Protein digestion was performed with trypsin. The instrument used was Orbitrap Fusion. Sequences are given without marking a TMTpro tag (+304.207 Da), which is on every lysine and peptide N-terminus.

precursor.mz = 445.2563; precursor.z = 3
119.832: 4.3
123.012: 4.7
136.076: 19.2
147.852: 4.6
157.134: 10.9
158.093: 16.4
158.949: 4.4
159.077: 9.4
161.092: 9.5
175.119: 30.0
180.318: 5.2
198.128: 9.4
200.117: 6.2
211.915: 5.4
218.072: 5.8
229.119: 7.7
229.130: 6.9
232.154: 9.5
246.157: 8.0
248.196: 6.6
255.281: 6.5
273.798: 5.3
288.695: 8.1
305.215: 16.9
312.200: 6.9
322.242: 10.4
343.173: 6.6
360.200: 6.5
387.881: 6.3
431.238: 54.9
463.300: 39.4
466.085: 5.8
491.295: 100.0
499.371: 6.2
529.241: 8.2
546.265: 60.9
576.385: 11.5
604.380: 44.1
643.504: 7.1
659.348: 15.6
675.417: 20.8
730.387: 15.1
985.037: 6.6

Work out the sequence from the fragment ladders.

Charge 3+ and m/z 445.2563 put the neutral mass of the precursor at 1332.747 Da.

y series read C-terminus first; origin at water plus a proton (19.018):
y1 175.119: +156.101 = R
y2 246.157: +71.038 = A
y3 360.200: +114.043 = N
y4 431.238: +71.038 = A
y5 546.265: +115.027 = D
y6 659.348: +113.083 = L/I
y7 730.387: +71.039 = A
Going from the last y ion to the whole peptide (MH+): 603.37 = possibly L/I + W, after taking off the terminal +304.21 (order not shown)

Here is the b series, read from the N-terminus and starting from a proton (1.007):
b1 491.295: +490.288 = W with the terminal +304.21
b2 604.380: +113.085 = L/I
b3 675.417: +71.037 = A

The peptide assignment is WLAIDANAR, for which the calculated mass is 1332.747 Da. The steps do not tell L from I, so the letters chosen there are not shown by the ladders.

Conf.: confident
Ions assigned: 175.119 [y1]; 246.157 [y2]; 360.200 [y3]; 431.238 [y4]; 546.265 [y5]; 659.348 [y6]; 730.387 [y7]; 491.295 [b1]; 604.380 [b2]; 675.417 [b3]; 158.093 [y1-NH3]; 229.130 [y2-NH3]; 343.173 [y3-NH3]; 529.241 [y5-NH3]; 463.300 [a1]; 576.385 [a2]; 229.119 [int. ID]; 305.215 [cleaved tag]